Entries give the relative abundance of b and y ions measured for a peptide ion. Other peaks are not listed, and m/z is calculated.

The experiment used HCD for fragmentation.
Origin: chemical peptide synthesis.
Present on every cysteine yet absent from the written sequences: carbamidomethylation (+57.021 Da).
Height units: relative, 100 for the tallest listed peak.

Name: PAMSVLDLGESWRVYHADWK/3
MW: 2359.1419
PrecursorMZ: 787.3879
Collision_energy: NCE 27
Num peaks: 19
147.1128 15 y1
169.0972 70 b2
300.1376 23 b3
333.1921 46 y2
387.1697 27 b4
448.2191 7 y3
486.2381 13 b5
519.2562 9 y4
656.3151 8 y5
714.3491 15 b7
767.3653 18 y12^2+
823.9073 29 y13^2+
881.4208 40 y14^2+
937.9628 93 y15^2+
987.4971 33 y16^2+
1014.4858 45 b18^2+
1031.0131 100 y17^2+
1096.5333 92 y18^2+
1132.0519 53 y19^2+

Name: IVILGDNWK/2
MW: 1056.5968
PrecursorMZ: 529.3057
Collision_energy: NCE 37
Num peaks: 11
147.1128 5 y1
213.1598 100 b2
326.2438 11 b3
333.1921 27 y2
366.6874 1 y6^2+
447.2350 28 y3
562.2620 9 y4
619.2834 69 y5
732.3675 60 y6
845.4516 59 y7
944.5200 9 y8

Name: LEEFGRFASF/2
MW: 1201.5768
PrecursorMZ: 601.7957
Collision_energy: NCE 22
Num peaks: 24
166.0863 29 y1
243.1339 100 b2
253.1183 50 y2
324.1554 3 y3
366.6874 1 b6^2+
372.1765 32 b3
416.2110 1 y7^2+
440.2216 2 b7^2+
471.2238 4 y4
475.7402 10 b8^2+
480.7323 12 y8^2+
519.2449 35 b4
519.2562 35 b9^2+
545.2536 7 y9^2+
576.2664 1 b5
627.3250 3 y5
684.3464 34 y6
732.3675 6 b6
831.4148 39 y7
879.4359 6 b7
950.4730 35 b8
960.4574 85 y8
1037.5051 16 b9
1089.5000 12 y9

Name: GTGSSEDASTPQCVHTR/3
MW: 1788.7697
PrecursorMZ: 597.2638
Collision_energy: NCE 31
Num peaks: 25
159.0764 33 b2
175.1190 11 y1
216.0979 4 b3
276.1666 11 y2
303.1299 9 b4
390.1619 2 b5
413.2256 23 y3
449.2216 100 y7^2+
499.7455 25 y8^2+
512.2939 10 y4
543.2615 22 y9^2+
578.7800 23 y10^2+
634.2314 3 b7
636.2935 37 y11^2+
672.3246 25 y5
700.8148 24 y12^2+
744.3308 33 y13^2+
787.8468 11 y14^2+
800.3832 11 y6
808.3363 5 b16^2+
816.3575 37 y15^2+
897.4360 98 y7
998.4836 13 y8
1085.5156 14 y9
1271.5797 3 y11

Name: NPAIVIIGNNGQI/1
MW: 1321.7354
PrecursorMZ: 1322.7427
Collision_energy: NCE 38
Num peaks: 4
212.1030 95 b2
283.1401 90 b3
396.2242 100 b4
495.2926 50 b5

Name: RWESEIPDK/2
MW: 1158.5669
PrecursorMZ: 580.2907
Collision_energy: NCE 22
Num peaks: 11
147.1128 18 y1
262.1397 3 y2
359.1925 100 y3
401.1981 1 b6^2+
449.7245 1 b7^2+
472.2766 25 y4
559.2623 1 b4
688.3049 36 b5
801.3890 78 b6
1003.4731 2 y8
1013.4687 17 b8

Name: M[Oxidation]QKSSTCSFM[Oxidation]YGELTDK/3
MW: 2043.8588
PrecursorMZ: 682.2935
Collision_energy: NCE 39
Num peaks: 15
147.1128 93 y1
262.1397 69 y2
276.1013 40 b2
363.1874 100 y3
404.1962 9 b3
476.2715 53 y4
491.2282 16 b4
560.2550 9 y9^2+
578.2603 14 b5
605.3141 19 y5
662.3356 95 y6
679.3079 26 b6
825.3989 87 y7
926.3706 16 b8
972.4343 18 y8

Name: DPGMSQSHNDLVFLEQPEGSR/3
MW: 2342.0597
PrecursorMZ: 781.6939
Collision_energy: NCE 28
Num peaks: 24
175.1190 6 y1
213.0870 12 b2
270.1085 18 b3
273.1375 13 y5^2+
319.1725 13 y3
458.2302 5 y8^2+
477.6903 5 b9^2+
488.1810 5 b5
531.7643 11 y9^2+
535.2038 43 b10^2+
545.2678 100 y5
591.7458 59 b11^2+
641.2800 50 b12^2+
673.3264 53 y6
714.8143 29 b13^2+
802.3690 89 y7
915.4531 45 y8
971.9663 11 y17^2+
1062.5215 71 y9
1065.9973 8 y19^2+
1161.5898 12 y10
1182.4844 27 b11
1281.5529 33 b12
1428.6212 9 b13

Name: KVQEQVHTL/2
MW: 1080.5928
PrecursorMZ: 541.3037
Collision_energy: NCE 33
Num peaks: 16
132.1019 4 y1
228.1707 25 b2
233.1496 58 y2
356.2292 11 b3
370.2085 76 y3
425.2325 89 b7^2+
427.7220 4 y7^2+
469.2769 13 y4
475.7563 70 b8^2+
597.3355 13 y5
613.3304 14 b5
712.3988 100 b6
726.3781 25 y6
849.4577 41 b7
854.4366 55 y7
953.5051 46 y8